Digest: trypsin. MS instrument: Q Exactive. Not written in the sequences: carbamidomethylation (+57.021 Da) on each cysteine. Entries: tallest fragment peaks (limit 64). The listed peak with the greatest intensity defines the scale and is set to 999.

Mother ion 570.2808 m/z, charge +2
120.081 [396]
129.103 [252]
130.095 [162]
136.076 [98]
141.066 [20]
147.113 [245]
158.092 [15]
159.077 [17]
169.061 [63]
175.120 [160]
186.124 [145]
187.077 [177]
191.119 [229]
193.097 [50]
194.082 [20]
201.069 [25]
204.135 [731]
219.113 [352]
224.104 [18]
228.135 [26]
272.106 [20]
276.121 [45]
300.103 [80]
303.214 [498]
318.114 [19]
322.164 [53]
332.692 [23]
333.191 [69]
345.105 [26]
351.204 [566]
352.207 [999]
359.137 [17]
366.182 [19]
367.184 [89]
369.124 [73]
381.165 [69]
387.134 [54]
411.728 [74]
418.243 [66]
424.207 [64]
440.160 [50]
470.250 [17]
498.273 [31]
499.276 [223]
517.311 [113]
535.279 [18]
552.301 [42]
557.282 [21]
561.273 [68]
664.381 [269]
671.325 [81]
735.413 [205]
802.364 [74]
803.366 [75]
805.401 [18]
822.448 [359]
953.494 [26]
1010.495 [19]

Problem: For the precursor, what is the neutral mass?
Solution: 1138.547 Da, the result of (m/z minus 1.00728) times 2.

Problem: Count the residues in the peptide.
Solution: Peptide length = 10 residues.

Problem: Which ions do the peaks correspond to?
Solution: 175.120 (y1 +R); 303.214 (y2 +K); 418.243 (y3 +D); 517.311 (y4 +V); 664.381 (y5 +F); 332.692 (y5^2+); 735.413 (y6 +A); 822.448 (y7 +S); 411.728 (y7^2+); 953.494 (y8 +M); 1010.495 (y9 +G); 318.114 (b3 +EGM); 158.092 (y1-NH3); 169.061 (b2-H2O); 300.103 (b3-H2O); 387.134 (b4-H2O); 159.077 (a2); 561.273 (precursor-H2O^2+); 120.081 (Imm-F)

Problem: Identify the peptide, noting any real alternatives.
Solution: EGMSAFVDKR
Conf.: high, 99%

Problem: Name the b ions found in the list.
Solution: b3.